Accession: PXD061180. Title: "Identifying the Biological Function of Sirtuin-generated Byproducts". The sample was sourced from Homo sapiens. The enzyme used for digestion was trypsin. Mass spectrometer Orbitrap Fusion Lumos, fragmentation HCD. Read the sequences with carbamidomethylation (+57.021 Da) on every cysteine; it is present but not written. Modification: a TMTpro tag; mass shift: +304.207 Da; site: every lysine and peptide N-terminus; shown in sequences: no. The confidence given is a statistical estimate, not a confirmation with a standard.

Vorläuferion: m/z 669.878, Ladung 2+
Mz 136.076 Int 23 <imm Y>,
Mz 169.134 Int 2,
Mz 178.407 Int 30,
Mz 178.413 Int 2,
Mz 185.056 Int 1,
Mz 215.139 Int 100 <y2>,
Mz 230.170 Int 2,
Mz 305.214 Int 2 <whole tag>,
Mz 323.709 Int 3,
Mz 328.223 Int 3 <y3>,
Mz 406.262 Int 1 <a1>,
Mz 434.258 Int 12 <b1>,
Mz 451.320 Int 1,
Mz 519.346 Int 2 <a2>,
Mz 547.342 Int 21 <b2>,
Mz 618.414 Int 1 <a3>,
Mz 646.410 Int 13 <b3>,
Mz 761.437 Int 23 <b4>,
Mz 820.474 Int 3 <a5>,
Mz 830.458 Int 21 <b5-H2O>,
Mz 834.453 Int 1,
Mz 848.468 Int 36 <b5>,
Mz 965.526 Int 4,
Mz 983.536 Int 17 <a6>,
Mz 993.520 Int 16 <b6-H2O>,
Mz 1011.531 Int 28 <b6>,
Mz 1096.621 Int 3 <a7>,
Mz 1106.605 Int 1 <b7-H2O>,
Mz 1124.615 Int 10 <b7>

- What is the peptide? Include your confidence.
  EIVDSYLPV
Certainty: 0.99

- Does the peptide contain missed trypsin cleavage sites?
  Zero.

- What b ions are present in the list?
  b1, b2, b3, b4, b5, b6 and b7.

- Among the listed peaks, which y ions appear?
  y2 and y3.

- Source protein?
  Prosaposin (PSAP, P07602), residues 108 to 116.